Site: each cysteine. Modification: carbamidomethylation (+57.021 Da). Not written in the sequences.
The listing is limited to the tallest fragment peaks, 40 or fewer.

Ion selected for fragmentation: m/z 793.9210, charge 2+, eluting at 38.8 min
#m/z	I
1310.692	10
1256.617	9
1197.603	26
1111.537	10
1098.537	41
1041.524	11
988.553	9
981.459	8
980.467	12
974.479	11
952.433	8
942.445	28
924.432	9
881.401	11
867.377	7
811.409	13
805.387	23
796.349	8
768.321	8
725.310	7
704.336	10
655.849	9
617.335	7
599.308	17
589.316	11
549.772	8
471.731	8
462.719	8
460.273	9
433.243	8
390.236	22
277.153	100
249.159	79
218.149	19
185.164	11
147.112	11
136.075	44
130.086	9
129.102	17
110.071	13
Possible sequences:
#1 YLIVGVHTDEEIAK - 0.99
Mods: none | Molecular formula: C72H115N17O23 | Error: -4.9 ppm | Matched intensity: 81% | Source protein: Ethanolamine-phosphate cytidylyltransferase (PCYT2, Q99447) | Neutral mass: 1585.827 Da
Assigned peaks: 110.071 H immonium | 129.102 y(1)-H2O | 130.086 y(1)-NH3 | 136.075 Y immonium | 147.112 y(1) | 218.149 y(2) | 249.159 a(2) | 277.153 b(2) | 390.236 b(3) | 433.243 b(8)-H2O²⁺ | 460.273 y(4) | 462.719 y(8)-H2O²⁺ | 471.731 y(8)²⁺ | 549.772 y(10)²⁺ | 589.316 y(5) | 599.308 y(11)²⁺ | 655.849 y(12)²⁺ | 704.336 y(6) | 805.387 y(7) | 924.432 y(8)-H2O | 942.445 y(8) | 1041.524 y(9) | 1098.537 y(10) | 1197.603 y(11) | 1256.617 b(11) | 1310.692 y(12)

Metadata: Species sampled: Homo sapiens. The fragmentation method was HCD.